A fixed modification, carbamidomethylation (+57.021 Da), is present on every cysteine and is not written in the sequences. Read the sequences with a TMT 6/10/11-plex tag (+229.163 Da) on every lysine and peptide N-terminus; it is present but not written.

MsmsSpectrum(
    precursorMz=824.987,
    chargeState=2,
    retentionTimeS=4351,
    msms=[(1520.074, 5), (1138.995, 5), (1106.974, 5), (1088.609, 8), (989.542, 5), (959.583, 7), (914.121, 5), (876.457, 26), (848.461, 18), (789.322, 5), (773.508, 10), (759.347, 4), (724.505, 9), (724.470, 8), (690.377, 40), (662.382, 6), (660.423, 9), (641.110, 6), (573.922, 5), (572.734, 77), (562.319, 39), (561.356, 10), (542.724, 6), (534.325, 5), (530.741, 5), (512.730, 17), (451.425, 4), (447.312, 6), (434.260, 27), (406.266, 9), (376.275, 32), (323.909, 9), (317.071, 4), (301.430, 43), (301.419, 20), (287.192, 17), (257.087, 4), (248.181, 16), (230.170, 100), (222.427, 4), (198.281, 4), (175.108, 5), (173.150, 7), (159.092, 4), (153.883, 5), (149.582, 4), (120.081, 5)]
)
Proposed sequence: GFQQWLVNAK
Confidence in the match: 0.99
Monoisotopic mass: 1647.9503 Da; Share of listed intensity explained: 57%; Backbone bonds with an ion: 9 of 9; Protein's organism: Mus musculus; Residues the ladder does not order: none
Ion assignments: 120.081 (imm(F)), 159.092 (imm(W)), 230.170 (cleaved tag), 287.192 (b1), 376.275 (y1), 406.266 (a2), 434.260 (b2), 447.312 (y2), 534.325 (a3), 561.356 (y3), 562.319 (b3), 660.423 (y4), 662.382 (a4), 690.377 (b4), 773.508 (y5), 848.461 (a5), 876.457 (b5), 959.583 (y6), 989.542 (b6), 1088.609 (b7)

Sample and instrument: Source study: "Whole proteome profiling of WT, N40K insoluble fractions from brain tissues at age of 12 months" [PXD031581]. Source species: Mus musculus. Sample conditions: run type: fraction series; material: hippocampus; time: 12 months of age; extract: RIPA-insoluble fraction (8 M urea, 2% SDS); tmt mix: wild type and N40K transgenic; fraction: 36. The digestion used trypsin. Spectra were recorded on Q Exactive HF using HCD fragmentation.